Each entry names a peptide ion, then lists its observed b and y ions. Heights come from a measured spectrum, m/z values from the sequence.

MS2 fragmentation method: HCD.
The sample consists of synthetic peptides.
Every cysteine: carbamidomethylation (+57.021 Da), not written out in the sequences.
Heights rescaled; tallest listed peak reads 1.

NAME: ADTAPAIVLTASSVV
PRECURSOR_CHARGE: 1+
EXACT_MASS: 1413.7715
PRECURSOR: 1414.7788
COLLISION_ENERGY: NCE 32
| mz | rel_int | Annotation |
| :-: | :-: | :-: |
| 288.119 | 0.264 | b3 |
| 359.156 | 0.466 | b4 |
| 456.209 | 0.326 | b5 |
| 527.246 | 0.895 | b6 |
| 640.330 | 1.000 | b7 |
| 739.398 | 0.820 | b8 |
| 852.483 | 0.321 | b9 |

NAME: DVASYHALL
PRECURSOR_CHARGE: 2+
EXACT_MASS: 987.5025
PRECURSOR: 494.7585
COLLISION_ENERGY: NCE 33
| mz | rel_int | Annotation |
| :-: | :-: | :-: |
| 132.102 | 0.288 | y1 |
| 215.103 | 1.000 | b2 |
| 245.186 | 0.073 | y2 |
| 286.140 | 0.117 | b3 |
| 308.676 | 0.011 | y5(2+) |
| 316.223 | 0.007 | y3 |
| 337.151 | 0.013 | b6(2+) |
| 372.669 | 0.008 | b7(2+) |
| 373.172 | 0.052 | b4 |
| 387.711 | 0.009 | y7(2+) |
| 453.282 | 0.252 | y4 |
| 616.345 | 0.109 | y5 |
| 673.294 | 0.044 | b6 |
| 703.377 | 0.137 | y6 |
| 744.331 | 0.108 | b7 |
| 774.414 | 0.481 | y7 |
| 857.415 | 0.038 | b8 |

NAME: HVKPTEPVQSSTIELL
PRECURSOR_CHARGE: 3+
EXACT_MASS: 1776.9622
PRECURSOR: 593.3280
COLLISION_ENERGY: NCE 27
| mz | rel_int | Annotation |
| :-: | :-: | :-: |
| 132.102 | 0.200 | y1 |
| 237.135 | 0.086 | b2 |
| 245.186 | 0.273 | y2 |
| 374.229 | 0.024 | y3 |
| 508.780 | 0.051 | b9(2+) |
| 552.296 | 0.062 | b10(2+) |
| 595.812 | 0.056 | b11(2+) |
| 646.336 | 0.302 | b12(2+) |
| 692.373 | 0.074 | b6 |
| 702.878 | 0.218 | b13(2+) |
| 767.399 | 1.000 | b14(2+) |
| 823.941 | 0.130 | b15(2+) |
| 888.494 | 0.030 | b8 |
| 1016.552 | 0.041 | b9 |

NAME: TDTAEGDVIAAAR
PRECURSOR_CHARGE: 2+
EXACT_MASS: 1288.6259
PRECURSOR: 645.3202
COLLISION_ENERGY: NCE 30
| mz | rel_int | Annotation |
| :-: | :-: | :-: |
| 175.119 | 0.142 | y1 |
| 217.082 | 0.534 | b2 |
| 246.156 | 0.102 | y2 |
| 317.193 | 0.113 | y3 |
| 318.130 | 0.292 | b3 |
| 388.230 | 0.271 | y4 |
| 389.167 | 0.111 | b4 |
| 486.759 | 0.025 | y10(2+) |
| 501.314 | 0.309 | y5 |
| 518.209 | 0.082 | b5 |
| 537.283 | 0.034 | y11(2+) |
| 600.383 | 0.258 | y6 |
| 715.410 | 0.197 | y7 |
| 772.431 | 1.000 | y8 |
| 789.326 | 0.028 | b8 |
| 901.474 | 0.699 | y9 |
| 972.511 | 0.444 | y10 |
| 1073.559 | 0.212 | y11 |
| 1188.585 | 0.028 | y12 |

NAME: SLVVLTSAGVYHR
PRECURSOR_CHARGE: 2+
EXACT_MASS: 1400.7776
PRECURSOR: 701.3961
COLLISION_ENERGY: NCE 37
| mz | rel_int | Annotation |
| :-: | :-: | :-: |
| 175.119 | 0.346 | y1 |
| 201.123 | 1.000 | b2 |
| 300.192 | 0.834 | b3 |
| 312.178 | 0.069 | y2 |
| 399.260 | 0.142 | b4 |
| 475.241 | 0.099 | y3 |
| 574.310 | 0.019 | y4 |
| 631.331 | 0.236 | y5 |
| 702.368 | 0.206 | y6 |
| 789.400 | 0.437 | y7 |
| 890.448 | 0.930 | y8 |
| 1003.532 | 0.771 | y9 |
| 1102.600 | 0.450 | y10 |
| 1201.669 | 0.124 | y11 |

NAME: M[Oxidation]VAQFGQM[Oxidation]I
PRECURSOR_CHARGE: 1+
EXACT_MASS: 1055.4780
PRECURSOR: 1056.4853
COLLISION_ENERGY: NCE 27
| mz | rel_int | Annotation |
| :-: | :-: | :-: |
| 247.111 | 0.267 | b2 |
| 279.137 | 0.394 | y2 |
| 318.148 | 0.336 | b3 |
| 407.196 | 0.179 | y3 |
| 446.207 | 0.543 | b4 |
| 464.217 | 0.233 | y4 |
| 593.275 | 0.652 | b5 |
| 611.286 | 1.000 | y5 |
| 650.297 | 0.161 | b6 |
| 739.344 | 0.373 | y6 |
| 778.355 | 0.294 | b7 |
| 810.381 | 0.310 | y7 |
| 925.391 | 0.222 | b8 |

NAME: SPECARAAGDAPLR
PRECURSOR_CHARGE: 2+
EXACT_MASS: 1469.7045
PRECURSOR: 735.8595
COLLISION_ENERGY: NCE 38
| mz | rel_int | Annotation |
| :-: | :-: | :-: |
| 175.119 | 0.312 | y1 |
| 185.092 | 0.074 | b2 |
| 288.203 | 0.013 | y2 |
| 314.135 | 0.048 | b3 |
| 385.256 | 0.091 | y3 |
| 456.293 | 1.000 | y4 |
| 474.165 | 0.028 | b4 |
| 499.281 | 0.013 | y10(2+) |
| 508.217 | 0.053 | b10(2+) |
| 543.735 | 0.039 | b11(2+) |
| 545.202 | 0.021 | b5 |
| 579.296 | 0.110 | y11(2+) |
| 628.341 | 0.057 | y6 |
| 643.817 | 0.010 | y12(2+) |
| 692.344 | 0.016 | y13(2+) |
| 699.378 | 0.083 | y7 |
| 701.304 | 0.045 | b6 |
| 770.416 | 0.136 | y8 |
| 772.341 | 0.017 | b7 |
| 843.378 | 0.012 | b8 |
| 900.399 | 0.014 | b9 |
| 1015.426 | 0.832 | b10 |
| 1086.463 | 0.177 | b11 |
| 1296.600 | 0.047 | b13 |

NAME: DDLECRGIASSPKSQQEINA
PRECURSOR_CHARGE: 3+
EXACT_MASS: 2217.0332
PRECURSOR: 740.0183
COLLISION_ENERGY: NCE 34
| mz | rel_int | Annotation |
| :-: | :-: | :-: |
| 204.098 | 1.000 | y2 |
| 231.061 | 0.263 | b2 |
| 317.182 | 0.132 | y3 |
| 344.145 | 0.193 | b3 |
| 515.735 | 0.054 | b9(2+) |
| 715.341 | 0.116 | b13(2+) |
| 715.368 | 0.116 | y14(2+) |
| 789.320 | 0.088 | b6 |
| 793.418 | 0.064 | y15(2+) |
| 822.886 | 0.203 | b15(2+) |
| 846.341 | 0.187 | b7 |
| 873.434 | 0.080 | y16(2+) |
| 886.915 | 0.180 | b16(2+) |
| 951.437 | 0.314 | b17(2+) |
| 959.425 | 0.398 | b8 |
| 1030.462 | 0.384 | b9 |
| 1117.494 | 0.292 | b10 |
| 1204.526 | 0.507 | b11 |
| 1429.674 | 0.075 | b13 |

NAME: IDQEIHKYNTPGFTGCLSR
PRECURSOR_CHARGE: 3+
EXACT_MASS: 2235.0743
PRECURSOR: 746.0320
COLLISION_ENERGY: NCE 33
| mz | rel_int | Annotation |
| :-: | :-: | :-: |
| 175.119 | 0.087 | y1 |
| 229.118 | 0.118 | b2 |
| 262.151 | 0.028 | y2 |
| 357.177 | 0.124 | b3 |
| 375.235 | 0.014 | y3 |
| 486.219 | 0.167 | b4 |
| 497.742 | 0.522 | y9(2+) |
| 514.264 | 0.018 | b8(2+) |
| 535.266 | 0.054 | y4 |
| 548.266 | 0.040 | y10(2+) |
| 571.285 | 0.053 | b9(2+) |
| 592.287 | 0.306 | y5 |
| 599.304 | 0.072 | b5 |
| 621.809 | 0.042 | b10(2+) |
| 670.336 | 0.018 | b11(2+) |
| 693.335 | 0.403 | y6 |
| 736.362 | 0.096 | b6 |
| 750.867 | 0.059 | y13(2+) |
| 819.396 | 0.172 | y14(2+) |
| 840.403 | 0.184 | y7 |
| 864.457 | 0.070 | b7 |
| 875.938 | 0.050 | y15(2+) |
| 897.425 | 0.493 | y8 |
| 931.431 | 0.033 | b16(2+) |
| 940.460 | 0.064 | y16(2+) |
| 994.477 | 1.000 | y9 |
| 1004.489 | 0.037 | y17(2+) |
| 1027.521 | 0.039 | b8 |
| 1062.002 | 0.080 | y18(2+) |
| 1095.525 | 0.083 | y10 |
| 1141.564 | 0.050 | b9 |
| 1209.568 | 0.073 | y11 |
| 1242.611 | 0.052 | b10 |
| 1372.631 | 0.112 | y12 |
| 1500.726 | 0.017 | y13 |